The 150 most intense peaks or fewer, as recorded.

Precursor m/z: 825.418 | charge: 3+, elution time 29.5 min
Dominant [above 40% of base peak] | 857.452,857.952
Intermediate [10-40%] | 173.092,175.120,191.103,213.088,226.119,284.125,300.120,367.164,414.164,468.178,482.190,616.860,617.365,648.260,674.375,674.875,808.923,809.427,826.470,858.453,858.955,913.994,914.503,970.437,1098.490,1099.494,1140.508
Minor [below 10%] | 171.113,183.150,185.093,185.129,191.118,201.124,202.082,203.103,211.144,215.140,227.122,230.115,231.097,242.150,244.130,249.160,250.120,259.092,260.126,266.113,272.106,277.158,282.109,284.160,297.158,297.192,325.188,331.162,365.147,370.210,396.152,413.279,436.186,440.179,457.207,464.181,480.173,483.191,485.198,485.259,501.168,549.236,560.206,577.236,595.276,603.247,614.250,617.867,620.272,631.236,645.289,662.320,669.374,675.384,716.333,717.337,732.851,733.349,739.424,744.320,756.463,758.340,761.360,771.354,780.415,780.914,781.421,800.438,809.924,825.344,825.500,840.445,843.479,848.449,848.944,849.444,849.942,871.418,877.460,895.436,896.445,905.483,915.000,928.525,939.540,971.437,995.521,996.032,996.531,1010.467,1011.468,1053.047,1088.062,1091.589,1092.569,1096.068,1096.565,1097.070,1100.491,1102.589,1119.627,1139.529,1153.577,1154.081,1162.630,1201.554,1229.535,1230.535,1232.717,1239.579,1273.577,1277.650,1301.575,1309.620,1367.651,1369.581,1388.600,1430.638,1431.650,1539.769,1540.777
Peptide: APDSNYLPGPDDIYISPSQIRR - very high, 99%
Mods: none; Matched intensity: 58%; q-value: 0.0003; Source protein: Transcription termination factor Rho (rho, A0A0K2G8R5); Taxon: Nitrospira moscoviensis; Neutral mass: 2473.232 Da
Identified fragments:
175.120,y1
843.479,y7
1119.627,y9
1232.717,y10
616.860,y10 2+
674.375,y11 2+
780.415,y13 2+
808.923,y14 2+
857.452,y15 2+
913.994,y16 2+
995.521,y17 2+
1096.068,y19 2+
1153.577,y20 2+
284.125,b3
485.198,b5
648.260,b6
739.424,y6-NH3
370.210,y6-NH3 2+
939.540,y8-NH3
848.449,y15-H2O 2+
848.944,y15-NH3 2+
905.483,y16-NH3 2+
266.113,b3-H2O
468.178,b5-NH3
631.236,b6-NH3
744.320,b7-NH3
457.207,a5
620.272,a6
183.150,internal-LP-CO
185.093,internal-SP
201.124,internal-IS
202.082,internal-SN
211.144,internal-LP
213.088,internal-PD
242.150,internal-QI
282.109,internal-PDS-H2O
300.120,internal-PDS
365.147,internal-SNY
367.164,internal-PGPD
414.164,internal-PDSN
480.173,internal-DSNY
482.190,internal-PGPDD
595.276,internal-PGPDDI
483.191,internal-PGPDD isotope
617.365,y10 2+ isotope
617.867,y10 2+ 2nd isotope
674.875,y11 2+ isotope
780.914,y13 2+ isotope
781.421,y13 2+ 2nd isotope
809.427,y14 2+ isotope
809.924,y14 2+ 2nd isotope
849.444,y15-NH3 2+ isotope
849.942,y15-NH3 2+ 2nd isotope
857.952,y15 2+ isotope
858.453,y15 2+ 2nd isotope
858.955,y15 2+ 3rd isotope
914.503,y16 2+ isotope
915.000,y16 2+ 2nd isotope
1096.565,y19 2+ isotope
1097.070,y19 2+ 2nd isotope
1154.081,y20 2+ isotope

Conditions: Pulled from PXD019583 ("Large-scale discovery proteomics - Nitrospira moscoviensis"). Sample: Nitrospira moscoviensis. Sample details: strain: M-1; genome: NZ_CP011801.1; material: cells; medium: NOB mineral salts medium with nitrite; setting: membrane bioreactor, steady state; extract: membrane protein fraction (DDM solubilised). Proteins were subjected to digestion with trypsin. MS used: Q Exactive.